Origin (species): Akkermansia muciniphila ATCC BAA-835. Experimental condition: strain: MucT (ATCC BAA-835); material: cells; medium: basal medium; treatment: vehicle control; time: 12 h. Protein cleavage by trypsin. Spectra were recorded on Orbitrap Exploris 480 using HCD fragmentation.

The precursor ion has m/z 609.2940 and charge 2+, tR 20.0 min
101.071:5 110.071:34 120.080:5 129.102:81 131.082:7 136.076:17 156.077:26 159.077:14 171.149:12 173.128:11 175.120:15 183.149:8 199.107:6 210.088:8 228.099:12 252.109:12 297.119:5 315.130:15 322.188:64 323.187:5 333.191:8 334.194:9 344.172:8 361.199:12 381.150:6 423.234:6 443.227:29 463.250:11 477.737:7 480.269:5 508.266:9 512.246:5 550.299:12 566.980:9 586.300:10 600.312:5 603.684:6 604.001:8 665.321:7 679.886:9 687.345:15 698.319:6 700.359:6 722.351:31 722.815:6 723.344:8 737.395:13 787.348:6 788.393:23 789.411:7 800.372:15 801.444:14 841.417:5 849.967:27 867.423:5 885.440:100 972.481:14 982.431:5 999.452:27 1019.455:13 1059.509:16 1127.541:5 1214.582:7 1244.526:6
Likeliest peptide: ASSSPTTYTFR
Match confidence: firm
Modified residues: none; Chemical formula: C53H80N14O19; Explained intensity: 42%; Observed mass: 1216.573 Da; Order taken from the database: A1-S2
Annotated peaks: 175.120: y1 | 322.188: y2 | 423.234: y3 | 586.300: y4 | 687.345: y5 | 344.172: y5^2+ | 788.393: y6 | 885.440: y7 | 443.227: y7^2+ | 972.481: y8 | 1059.509: y9 | 159.077: b2 | 867.423: y7-H2O | 477.737: y8-H2O^2+ | 228.099: b3-H2O | 315.130: b4-H2O | 131.082: a2 | 199.107: internal PT | 120.080: imm F | 136.076: imm Y